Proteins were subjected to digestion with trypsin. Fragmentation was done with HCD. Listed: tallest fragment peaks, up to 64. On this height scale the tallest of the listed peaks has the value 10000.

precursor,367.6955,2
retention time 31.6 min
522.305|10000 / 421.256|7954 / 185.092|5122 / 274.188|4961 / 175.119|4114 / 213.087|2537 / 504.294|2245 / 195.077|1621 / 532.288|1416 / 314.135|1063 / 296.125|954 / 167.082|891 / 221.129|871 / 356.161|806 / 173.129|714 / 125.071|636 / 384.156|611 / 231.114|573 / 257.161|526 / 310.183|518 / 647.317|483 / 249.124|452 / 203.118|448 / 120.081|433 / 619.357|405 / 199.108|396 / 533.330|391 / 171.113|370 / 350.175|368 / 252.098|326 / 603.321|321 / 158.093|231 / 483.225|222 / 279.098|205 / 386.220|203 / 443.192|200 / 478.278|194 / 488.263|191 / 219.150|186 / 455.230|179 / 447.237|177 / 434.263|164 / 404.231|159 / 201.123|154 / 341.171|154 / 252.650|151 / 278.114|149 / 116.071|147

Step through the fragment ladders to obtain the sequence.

The uncharged mass of the precursor at m/z 367.6955 (2+) is 733.376 Da.

Stepping through the y ions from the C-terminus, beginning from water plus a proton (19.018):
y1 175.119: +156.101 = R
y2 274.188: +99.069 = V
y3 421.256: +147.068 = F
y4 522.305: +101.049 = T
y5 619.357: +97.052 = P
What remains between the final y ion and the whole peptide (MH+)? 115.03 = D

The b ions, taken from the N-terminus, build up from a proton (1.007):
b2 213.087: +212.080 = a mass that would fit D + P
b3 314.135: +101.048 = T
(MH+ - H2O) less the final b ion: 402.24 = residues left unassigned

For the matched peptide, DPTFVR, the calculated mass is 733.376 Da.

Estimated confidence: almost certain
Annotation: immonium F at 120.081, y1-NH3 at 158.093, int PT-CO at 171.113, y1 at 175.119, a2 at 185.092, b2-H2O at 195.077, int PT at 199.108, b2 at 213.087, int TF-CO at 221.129, int TF-H2O at 231.114, int TF at 249.124, y4-H2O^2 at 252.650, y2-NH3 at 257.161, y2 at 274.188, b3-H2O at 296.125, y5^2 at 310.183, b3 at 314.135, y3-NH3 at 404.231, y3 at 421.256, b4-H2O at 443.192, y4-H2O at 504.294, y4 at 522.305, y5 at 619.357